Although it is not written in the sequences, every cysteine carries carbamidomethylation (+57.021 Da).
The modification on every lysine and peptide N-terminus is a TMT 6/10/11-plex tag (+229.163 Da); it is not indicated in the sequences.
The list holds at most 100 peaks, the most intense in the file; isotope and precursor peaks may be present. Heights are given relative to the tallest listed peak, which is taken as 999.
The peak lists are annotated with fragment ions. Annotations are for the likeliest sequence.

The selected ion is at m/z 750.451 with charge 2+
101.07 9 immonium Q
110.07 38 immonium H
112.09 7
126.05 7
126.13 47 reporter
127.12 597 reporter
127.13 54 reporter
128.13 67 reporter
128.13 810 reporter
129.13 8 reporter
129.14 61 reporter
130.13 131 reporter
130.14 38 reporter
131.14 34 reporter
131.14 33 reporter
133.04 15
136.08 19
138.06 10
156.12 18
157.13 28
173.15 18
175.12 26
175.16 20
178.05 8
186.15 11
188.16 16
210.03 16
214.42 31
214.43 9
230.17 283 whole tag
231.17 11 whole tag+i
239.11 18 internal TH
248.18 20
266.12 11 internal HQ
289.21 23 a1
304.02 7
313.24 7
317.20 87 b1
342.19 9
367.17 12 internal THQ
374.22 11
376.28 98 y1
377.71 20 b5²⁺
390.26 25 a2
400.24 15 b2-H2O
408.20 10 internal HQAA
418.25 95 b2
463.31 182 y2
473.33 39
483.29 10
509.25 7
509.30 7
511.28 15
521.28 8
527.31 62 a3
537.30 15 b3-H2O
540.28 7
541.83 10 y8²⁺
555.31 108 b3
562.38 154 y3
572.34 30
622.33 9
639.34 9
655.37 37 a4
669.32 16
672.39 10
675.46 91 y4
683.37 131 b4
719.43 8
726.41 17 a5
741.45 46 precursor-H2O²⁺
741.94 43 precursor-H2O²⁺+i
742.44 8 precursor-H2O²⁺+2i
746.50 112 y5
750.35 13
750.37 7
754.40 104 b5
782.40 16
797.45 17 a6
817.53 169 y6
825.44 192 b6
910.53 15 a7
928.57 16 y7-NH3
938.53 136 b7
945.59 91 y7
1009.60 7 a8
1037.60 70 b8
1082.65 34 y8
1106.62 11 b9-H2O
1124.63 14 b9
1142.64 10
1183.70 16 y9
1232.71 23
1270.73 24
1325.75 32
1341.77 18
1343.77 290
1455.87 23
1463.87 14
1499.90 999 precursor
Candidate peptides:
1) STHQAAIVSK	0.99
Molecular formula: C60[13C]8H116N16[15N]2O19 | Calculated mass: 1498.8873 Da | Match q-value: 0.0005 | Protein's organism: Homo sapiens

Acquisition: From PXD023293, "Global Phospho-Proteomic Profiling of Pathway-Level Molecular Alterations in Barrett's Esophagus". Biological source: Homo sapiens. Conditions of this sample: material: esophageal biopsy; multiplexed: Barrett's esophagus, paired adjacent normal and non-Barrett's control biopsies. Protein cleavage by trypsin. What were the spectra measured on? Q Exactive HF-X. Fragments with a clear isotope pattern were recalculated as singly charged ions.